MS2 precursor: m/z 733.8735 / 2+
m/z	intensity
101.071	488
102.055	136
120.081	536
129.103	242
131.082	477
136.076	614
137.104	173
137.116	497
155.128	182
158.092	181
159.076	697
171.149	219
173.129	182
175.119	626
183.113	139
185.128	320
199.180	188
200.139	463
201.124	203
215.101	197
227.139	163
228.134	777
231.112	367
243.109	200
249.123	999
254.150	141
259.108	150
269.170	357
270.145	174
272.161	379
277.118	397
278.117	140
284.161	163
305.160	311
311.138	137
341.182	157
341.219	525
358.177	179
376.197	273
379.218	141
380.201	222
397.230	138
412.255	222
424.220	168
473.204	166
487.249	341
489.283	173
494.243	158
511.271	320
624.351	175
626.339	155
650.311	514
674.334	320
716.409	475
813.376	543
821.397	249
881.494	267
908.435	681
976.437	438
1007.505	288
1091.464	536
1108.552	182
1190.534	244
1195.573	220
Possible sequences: {"SALSTVSFYNQNK[Label:13C(6)15N(2)]": "very strong, 99%"}
Modified residues: a heavy SILAC label on K13
Protein match: N-acetyltransferase ESCO2 (ESCO2, Q56NI9)
Protein's organism: Homo sapiens
Observed mass: 1465.732 Da
Labelled peaks: 155.13 (y1); 269.17 (y2); 397.23 (y3); 511.27 (y4); 674.33 (y5); 821.40 (y6); 908.44 (y7); 1007.51 (y8); 1108.55 (y9); 1195.57 (y10); 159.08 (b2); 272.16 (b3); 137.12 (y1-H2O); 379.22 (y3-H2O); 380.20 (y3-NH3); 494.24 (y4-NH3); 254.15 (b3-H2O); 341.18 (b4-H2O); 131.08 (a2); 101.07 (Q immonium); 120.08 (F immonium); 136.08 (Y immonium)

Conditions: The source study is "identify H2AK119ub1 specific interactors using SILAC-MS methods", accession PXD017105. Organism of origin: Homo sapiens. Experimental condition: strain: HEK293T; material: nuclear extract pull-down; extract: mononucleosome pull-down, in-gel digest; bait: H2AK119ub1 mononucleosome and unmodified H2A mononucleosome mixed. enzyme=trypsin. The spectra come from Q Exactive, and fragmentation was by HCD.